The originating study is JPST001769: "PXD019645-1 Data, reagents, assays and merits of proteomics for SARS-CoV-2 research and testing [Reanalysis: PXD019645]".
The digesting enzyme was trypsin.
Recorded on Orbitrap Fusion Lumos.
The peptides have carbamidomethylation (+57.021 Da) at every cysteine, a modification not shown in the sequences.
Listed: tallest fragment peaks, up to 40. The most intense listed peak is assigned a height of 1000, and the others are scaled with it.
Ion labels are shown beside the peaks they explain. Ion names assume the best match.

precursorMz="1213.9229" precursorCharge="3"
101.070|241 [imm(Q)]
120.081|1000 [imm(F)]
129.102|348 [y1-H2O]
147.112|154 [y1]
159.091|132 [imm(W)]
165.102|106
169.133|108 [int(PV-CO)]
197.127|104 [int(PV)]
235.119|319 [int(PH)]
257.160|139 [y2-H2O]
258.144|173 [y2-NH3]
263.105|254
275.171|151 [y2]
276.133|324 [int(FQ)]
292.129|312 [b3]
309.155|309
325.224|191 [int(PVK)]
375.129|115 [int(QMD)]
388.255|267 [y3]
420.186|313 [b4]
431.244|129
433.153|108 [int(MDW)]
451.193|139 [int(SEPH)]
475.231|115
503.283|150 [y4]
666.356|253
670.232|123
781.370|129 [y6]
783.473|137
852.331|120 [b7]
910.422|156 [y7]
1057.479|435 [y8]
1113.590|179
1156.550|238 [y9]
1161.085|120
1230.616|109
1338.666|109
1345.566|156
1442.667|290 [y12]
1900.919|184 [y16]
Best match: SGFQMDWLSEPHPVKPTFIGTQVFEDYDLQK
Certainty: 90%
Formula: C168H243N39O50S | Matched intensity: 75% | Cleavages seen: 13 of 30 | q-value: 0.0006 | Observed mass: 3638.747 Da | Residues whose order the peaks leave open: S1-F3, M5-W7, L8-K15, P16-I19, G20-Q22, D26-Y27